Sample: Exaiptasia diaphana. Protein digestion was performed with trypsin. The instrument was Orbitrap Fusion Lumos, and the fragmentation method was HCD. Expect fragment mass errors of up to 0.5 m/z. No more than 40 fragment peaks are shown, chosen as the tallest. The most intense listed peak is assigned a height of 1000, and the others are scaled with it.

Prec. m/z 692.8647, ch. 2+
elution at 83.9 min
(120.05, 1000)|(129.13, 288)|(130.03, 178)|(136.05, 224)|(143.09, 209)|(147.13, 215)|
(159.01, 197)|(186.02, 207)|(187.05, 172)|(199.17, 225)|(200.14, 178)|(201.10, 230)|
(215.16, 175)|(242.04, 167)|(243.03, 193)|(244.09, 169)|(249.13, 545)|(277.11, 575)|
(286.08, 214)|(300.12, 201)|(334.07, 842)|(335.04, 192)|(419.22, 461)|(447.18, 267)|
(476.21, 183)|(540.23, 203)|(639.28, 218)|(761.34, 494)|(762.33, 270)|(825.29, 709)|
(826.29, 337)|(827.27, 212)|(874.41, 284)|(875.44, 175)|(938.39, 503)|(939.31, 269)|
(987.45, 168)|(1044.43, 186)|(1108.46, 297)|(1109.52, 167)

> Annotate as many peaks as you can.
147.13 = y1 +K; 540.23 = y4 +FM(ox)V; 639.28 = y5 +V; 825.29 = y7 +GE; 938.39 = y8 +I; 1108.46 = y10 +GL; 277.11 = b2 +FE; 334.07 = b3 +G; 447.18 = b4 +L; 129.13 = y1-H2O; 249.13 = a2; 419.22 = a4; 826.29 = y7 iso1; 939.31 = y8 iso1; 1109.52 = y10 iso1

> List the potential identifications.
FEGLIGEVFM(ox)VK, firm

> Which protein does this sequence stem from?
Aldehyde dehydrogenase (A0A913X7N8), residues 52 to 63; it is shared, with other genes numbering 2.

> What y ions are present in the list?
y1, y4, y5, y7, y8 and y10.